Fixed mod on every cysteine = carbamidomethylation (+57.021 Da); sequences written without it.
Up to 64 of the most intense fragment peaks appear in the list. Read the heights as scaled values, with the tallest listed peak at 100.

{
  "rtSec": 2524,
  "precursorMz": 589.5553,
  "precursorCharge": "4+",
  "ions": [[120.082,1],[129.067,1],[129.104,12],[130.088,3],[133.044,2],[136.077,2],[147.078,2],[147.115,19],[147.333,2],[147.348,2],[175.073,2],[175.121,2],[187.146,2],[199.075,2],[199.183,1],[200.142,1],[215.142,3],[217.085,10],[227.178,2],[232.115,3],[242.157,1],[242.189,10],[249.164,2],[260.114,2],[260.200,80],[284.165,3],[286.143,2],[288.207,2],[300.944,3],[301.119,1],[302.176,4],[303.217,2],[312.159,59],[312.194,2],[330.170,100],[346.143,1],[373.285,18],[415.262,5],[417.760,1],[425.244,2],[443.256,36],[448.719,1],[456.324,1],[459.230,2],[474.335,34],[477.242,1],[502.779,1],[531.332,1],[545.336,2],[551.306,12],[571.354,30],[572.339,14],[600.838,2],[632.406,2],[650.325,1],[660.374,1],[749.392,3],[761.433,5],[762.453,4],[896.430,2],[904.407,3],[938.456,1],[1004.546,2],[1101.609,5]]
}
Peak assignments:
m/z 175.121: y1 +R
m/z 303.217: y2 +K
m/z 531.332: y4 +VE
m/z 660.374: y5 +E
m/z 761.433: y6 +T
m/z 1004.546: y9 +SGV
m/z 502.779: y9++
m/z 1101.609: y10 +P
m/z 551.306: y10++
m/z 600.838: y11++ +V
m/z 175.073: b2 +SS
m/z 650.325: b6
m/z 749.392: b7 +V
m/z 896.430: b8 +M(ox)
m/z 448.719: b8++
m/z 147.078: a2
m/z 133.044: immonium C(cam)
m/z 136.077: immonium Y
Rank 1: SSSKPYVM(ox)VCVPSGVTEVEKR (prob. 90%)
Modified residues: oxidation on M8
Formula: C100H167N27O34S2
Calculated mass: 2354.1610 Da
Share of listed intensity explained: 9%
Bonds covered: 12 of 20
Protein: Cell shape-determining protein MreB (mreB, A0AAW9JX55)
Protein positions: 94-114
Species: Carnobacterium maltaromaticum

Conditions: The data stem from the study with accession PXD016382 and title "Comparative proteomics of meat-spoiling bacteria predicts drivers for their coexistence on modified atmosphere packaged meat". The proteins were cleaved with trypsin. Mass spectrometer: Q Exactive HF-X. Fragmentation method: HCD.